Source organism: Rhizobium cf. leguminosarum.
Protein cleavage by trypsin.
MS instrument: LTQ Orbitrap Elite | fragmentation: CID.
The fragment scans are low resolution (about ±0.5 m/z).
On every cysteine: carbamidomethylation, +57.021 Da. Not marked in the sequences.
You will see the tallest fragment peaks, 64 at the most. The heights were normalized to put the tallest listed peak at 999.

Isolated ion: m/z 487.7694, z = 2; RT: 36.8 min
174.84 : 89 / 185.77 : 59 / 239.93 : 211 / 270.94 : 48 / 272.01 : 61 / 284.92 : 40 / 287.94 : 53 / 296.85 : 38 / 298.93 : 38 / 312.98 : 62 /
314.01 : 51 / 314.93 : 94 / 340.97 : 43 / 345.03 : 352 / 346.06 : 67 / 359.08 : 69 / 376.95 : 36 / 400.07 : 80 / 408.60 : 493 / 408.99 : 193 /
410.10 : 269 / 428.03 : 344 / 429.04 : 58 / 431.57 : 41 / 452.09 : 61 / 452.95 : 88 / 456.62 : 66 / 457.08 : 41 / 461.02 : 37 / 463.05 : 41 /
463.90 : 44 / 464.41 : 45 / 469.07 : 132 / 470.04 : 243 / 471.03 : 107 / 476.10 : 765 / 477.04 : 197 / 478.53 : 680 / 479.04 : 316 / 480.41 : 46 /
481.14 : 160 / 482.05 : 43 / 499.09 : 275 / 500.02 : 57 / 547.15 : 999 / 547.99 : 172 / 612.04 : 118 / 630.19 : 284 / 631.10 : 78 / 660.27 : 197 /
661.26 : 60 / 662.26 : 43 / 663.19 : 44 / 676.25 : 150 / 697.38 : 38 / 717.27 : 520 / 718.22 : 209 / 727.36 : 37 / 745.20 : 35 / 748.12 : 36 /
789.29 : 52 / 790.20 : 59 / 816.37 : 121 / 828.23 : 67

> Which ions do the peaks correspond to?
y3 345.03
y4 476.10
y5 547.15
y6 660.27
y7 717.27
y7++ 359.08
y8 816.37
y8++ 408.60
b4 314.93
b5 428.03
b6 499.09
b7 630.19
b8 727.36
b9 828.23
b3-H2O 239.93
b5-H2O 410.10
b6-H2O 481.14
precursor-H2O++ 478.53
b5 isotope 429.04
y4 isotope 477.04
b6-H2O isotope 482.05
b6 isotope 500.02
y5 isotope 547.99
b7 isotope 631.10
y6 isotope 661.26
y7 isotope 718.22

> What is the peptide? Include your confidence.
GTVGIAMPTK - almost certain, 99%